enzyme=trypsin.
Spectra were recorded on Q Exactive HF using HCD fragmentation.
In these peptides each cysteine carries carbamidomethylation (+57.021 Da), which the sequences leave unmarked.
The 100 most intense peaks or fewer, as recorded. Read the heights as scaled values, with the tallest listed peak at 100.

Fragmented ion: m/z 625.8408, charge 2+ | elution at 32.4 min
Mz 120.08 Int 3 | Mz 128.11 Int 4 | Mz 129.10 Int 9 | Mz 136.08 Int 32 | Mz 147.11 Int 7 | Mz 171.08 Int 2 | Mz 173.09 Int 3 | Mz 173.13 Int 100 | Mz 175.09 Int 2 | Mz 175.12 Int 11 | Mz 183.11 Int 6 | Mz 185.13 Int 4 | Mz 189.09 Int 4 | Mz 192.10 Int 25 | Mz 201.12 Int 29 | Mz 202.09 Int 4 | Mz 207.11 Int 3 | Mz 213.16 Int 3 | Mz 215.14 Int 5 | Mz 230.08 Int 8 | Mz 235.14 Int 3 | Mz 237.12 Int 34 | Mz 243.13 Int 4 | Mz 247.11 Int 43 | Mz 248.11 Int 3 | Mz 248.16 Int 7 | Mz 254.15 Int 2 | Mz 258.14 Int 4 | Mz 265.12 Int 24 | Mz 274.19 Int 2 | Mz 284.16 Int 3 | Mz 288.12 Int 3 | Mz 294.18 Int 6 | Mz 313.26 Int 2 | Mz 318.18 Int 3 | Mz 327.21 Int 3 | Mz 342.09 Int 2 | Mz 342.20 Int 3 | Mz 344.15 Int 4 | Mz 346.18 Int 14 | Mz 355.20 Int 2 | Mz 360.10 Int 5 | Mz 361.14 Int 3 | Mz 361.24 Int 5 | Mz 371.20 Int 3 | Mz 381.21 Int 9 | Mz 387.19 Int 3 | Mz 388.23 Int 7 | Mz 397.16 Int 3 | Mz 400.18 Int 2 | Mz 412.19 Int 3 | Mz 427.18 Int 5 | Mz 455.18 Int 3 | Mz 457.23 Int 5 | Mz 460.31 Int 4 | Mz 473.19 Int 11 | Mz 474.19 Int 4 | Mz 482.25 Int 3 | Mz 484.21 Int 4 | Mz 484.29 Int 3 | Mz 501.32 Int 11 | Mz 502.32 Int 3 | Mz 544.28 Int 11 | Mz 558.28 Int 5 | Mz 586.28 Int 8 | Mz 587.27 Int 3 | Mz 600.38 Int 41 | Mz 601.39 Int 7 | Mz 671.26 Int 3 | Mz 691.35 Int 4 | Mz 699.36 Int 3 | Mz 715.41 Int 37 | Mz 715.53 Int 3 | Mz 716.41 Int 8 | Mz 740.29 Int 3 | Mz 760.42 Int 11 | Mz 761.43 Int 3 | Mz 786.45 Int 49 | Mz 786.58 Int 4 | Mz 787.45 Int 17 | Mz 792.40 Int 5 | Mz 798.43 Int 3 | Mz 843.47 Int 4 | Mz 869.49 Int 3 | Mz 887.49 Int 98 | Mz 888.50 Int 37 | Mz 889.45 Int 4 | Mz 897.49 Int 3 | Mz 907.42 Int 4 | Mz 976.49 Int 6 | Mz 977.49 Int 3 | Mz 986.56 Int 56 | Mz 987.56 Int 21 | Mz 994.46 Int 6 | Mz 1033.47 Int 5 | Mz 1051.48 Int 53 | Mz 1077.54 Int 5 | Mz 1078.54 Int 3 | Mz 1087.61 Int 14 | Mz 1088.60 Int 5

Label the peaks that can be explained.
Imm-Y = 136.08, int. TA = 173.09, int. TV-CO = 173.13, y1 = 175.12, int. TV-H2O = 183.11, int. TV = 201.12, int. VL = 213.16, a2 = 237.12, b2-H2O = 247.11, b2-H2O isotope = 248.11, b2 = 265.12, y2 = 274.19, int. TAD = 288.12, int. VLN = 327.21, b3-H2O = 346.18, y3-NH3 = 371.20, int. VTAD = 387.19, y3 = 388.23, y4-NH3 = 484.29, y4 = 501.32, y4 isotope = 502.32, y5 = 600.38, y5 isotope = 601.39, y6 = 715.41, y6 isotope = 716.41, y7 = 786.45, y7 isotope = 787.45, y8 = 887.49, y8 isotope = 888.50, y9 = 986.56, y9 isotope = 987.56, y10 = 1087.61

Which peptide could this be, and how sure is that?
YTVTADVLNVR
Chance of being right: 0.99

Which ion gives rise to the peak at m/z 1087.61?
The peak at m/z 1087.61 is y10: the last 10 residues (TVTADVLNVR), charge 1+.